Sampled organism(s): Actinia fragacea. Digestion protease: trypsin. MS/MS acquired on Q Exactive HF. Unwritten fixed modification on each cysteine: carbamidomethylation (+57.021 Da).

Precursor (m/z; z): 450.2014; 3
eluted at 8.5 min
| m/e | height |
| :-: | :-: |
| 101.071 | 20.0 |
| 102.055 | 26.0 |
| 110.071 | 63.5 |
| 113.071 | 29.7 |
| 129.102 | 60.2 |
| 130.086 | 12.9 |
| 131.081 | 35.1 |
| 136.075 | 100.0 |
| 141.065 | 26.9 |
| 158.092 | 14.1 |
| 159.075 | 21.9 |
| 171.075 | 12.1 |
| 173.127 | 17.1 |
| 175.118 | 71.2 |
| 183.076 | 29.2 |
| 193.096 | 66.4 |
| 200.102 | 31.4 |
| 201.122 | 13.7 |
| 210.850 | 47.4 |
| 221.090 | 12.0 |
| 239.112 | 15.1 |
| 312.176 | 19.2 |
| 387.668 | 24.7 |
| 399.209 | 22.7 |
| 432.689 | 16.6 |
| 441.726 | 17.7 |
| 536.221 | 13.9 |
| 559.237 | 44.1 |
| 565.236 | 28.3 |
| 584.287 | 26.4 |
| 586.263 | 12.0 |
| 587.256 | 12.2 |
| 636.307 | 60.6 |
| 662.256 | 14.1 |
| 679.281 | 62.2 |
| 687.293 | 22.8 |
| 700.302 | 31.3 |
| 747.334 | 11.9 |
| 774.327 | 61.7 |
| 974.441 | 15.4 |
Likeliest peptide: GTESSLSQCSHR 99%
Formula: C51H85N19O22S
Calculated mass: 1347.5837 Da
Share of listed intensity explained: 39%
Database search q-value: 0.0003
Protein match: Deleted in malignant brain tumors 1 protein-like (LOC116288476, A0A6P8H6L4)
Location: 92-103
Precursor neutral mass: 1347.582 Da
Residues whose order the peaks leave open: G1-T2, E3-S4, S5-L6
Ions assigned: 175.12: y(1), 110.07: imm(H), 774.33: y(6), 559.24: y(4), 131.08: a(2), 141.07: b(2)-H2O, 102.06: imm(E), 387.67: y(6)^2+, 687.29: y(5), 399.21: y(3), 159.08: b(2), 101.07: imm(Q), 312.18: y(2), 974.44: y(8), 158.09: y(1)-NH3